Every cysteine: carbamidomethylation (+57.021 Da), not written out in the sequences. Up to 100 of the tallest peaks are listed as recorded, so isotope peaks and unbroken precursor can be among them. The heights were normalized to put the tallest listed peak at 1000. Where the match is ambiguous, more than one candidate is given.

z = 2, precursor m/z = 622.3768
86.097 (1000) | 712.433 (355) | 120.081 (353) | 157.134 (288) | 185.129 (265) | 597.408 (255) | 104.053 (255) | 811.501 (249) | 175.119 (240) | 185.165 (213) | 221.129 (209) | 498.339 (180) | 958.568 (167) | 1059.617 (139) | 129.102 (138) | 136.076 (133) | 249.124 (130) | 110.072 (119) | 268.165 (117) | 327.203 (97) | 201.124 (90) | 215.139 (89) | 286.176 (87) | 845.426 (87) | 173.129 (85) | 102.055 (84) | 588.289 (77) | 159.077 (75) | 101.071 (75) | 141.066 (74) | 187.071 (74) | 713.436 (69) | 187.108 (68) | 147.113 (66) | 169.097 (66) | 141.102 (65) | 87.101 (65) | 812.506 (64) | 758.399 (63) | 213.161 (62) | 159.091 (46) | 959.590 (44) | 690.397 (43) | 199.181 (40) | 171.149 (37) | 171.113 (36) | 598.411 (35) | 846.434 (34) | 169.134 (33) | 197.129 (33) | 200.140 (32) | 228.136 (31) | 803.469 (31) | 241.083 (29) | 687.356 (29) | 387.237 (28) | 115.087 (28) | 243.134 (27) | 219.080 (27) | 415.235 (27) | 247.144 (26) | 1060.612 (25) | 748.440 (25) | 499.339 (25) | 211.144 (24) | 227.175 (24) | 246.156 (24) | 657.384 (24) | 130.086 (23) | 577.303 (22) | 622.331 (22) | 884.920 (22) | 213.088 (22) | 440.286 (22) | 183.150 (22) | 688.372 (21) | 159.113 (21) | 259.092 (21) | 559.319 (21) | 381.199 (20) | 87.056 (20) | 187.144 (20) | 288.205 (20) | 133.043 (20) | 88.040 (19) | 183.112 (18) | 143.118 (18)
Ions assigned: 86.097 -> imm(L/I), 87.101 -> imm(L/I) iso1, 88.040 -> imm(D), 120.081 -> imm(F), 157.134 -> a2, 169.134 -> internal VP-CO, 175.119 -> y1, 183.150 -> internal PL-CO, 185.129 -> b2, 187.144 -> internal LT-CO, 197.129 -> internal VP, 199.181 -> internal LL-CO, 211.144 -> internal PL, 215.139 -> internal LT, 221.129 -> internal TF-CO, 227.175 -> internal LL, 247.144 -> internal FV, 249.124 -> internal TF, 268.165 -> b3-H2O, 286.176 -> b3, 288.205 -> y2, 415.235 -> b4-H2O, 498.339 -> y4, 499.339 -> y4 iso1, 597.408 -> y5, 598.411 -> y5 iso1, 712.433 -> y6, 713.436 -> y6 iso1, 811.501 -> y7, 812.506 -> y7 iso1, 958.568 -> y8, 1059.617 -> y9, 1060.612 -> y9 iso1
Leading candidate: ALTFVDVPLLR
Probability: 0.99
Not ruled out: n/a
Modifications: none
Formula: C59H98N14O15
Calculated mass: 1242.7336 Da
Intensity explained: 61%
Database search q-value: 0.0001
Protein's organism: Myxococcus xanthus
Measured neutral mass: 1242.739 Da

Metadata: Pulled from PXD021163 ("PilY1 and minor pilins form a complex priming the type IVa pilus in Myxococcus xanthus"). The biological material was derived from Myxococcus xanthus DK 1622. Cells lysed in 2% SLS at 95 °C, reduced (TCEP), alkylated (iodoacetamide), acetone precipitated, trypsin digested, C18 desalted; nanoLC C18 120 min gradient on Q Exactive Plus, data-dependent MS/MS, label-free quantification (iBAQ). Sample details: strain: DK1622 derivative. Digested with trypsin.